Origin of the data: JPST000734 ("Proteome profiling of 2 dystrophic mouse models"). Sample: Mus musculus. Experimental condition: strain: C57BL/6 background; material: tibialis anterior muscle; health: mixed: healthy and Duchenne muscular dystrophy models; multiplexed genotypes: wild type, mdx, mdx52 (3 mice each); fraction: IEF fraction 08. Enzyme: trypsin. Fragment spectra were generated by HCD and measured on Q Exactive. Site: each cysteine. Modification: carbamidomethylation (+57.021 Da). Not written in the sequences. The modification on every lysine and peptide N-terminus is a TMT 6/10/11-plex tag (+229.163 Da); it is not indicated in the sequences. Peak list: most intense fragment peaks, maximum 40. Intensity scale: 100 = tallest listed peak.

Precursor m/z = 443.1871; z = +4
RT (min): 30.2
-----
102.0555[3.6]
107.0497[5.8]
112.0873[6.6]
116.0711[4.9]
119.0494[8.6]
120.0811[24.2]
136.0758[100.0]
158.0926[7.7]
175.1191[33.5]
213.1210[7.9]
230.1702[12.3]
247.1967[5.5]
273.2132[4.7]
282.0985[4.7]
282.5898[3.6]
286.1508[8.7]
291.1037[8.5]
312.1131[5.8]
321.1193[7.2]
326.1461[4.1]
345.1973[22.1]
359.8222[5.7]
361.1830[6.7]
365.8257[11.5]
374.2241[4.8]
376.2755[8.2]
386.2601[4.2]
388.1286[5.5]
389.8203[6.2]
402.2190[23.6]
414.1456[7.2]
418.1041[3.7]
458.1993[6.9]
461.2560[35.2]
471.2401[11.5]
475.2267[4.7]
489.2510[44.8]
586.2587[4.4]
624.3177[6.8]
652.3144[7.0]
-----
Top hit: DGSYSAFGDQNGER with a calcium ion in place of two protons (+37.947 Da) (unlocalised)
Assignment confidence: 90%
Observed mass: 1768.719 Da
Annotated peaks: 102.0555 immonium E; 112.0873 immonium R-NH3; 120.0811 immonium F; 136.0758 immonium Y; 158.0926 y1-NH3+; 175.1191 y1+; 230.1702 tag ion; 286.1508 y2-H2O+; 345.1973 b1+; 361.1830 y3+; 374.2241 a2+; 402.2190 b2+; 458.1993 y4-NH3+; 461.2560 a3+; 471.2401 b3-H2O+; 475.2267 y4+; 489.2510 b3+; 586.2587 y5-NH3+; 624.3177 a4+; 652.3144 b4+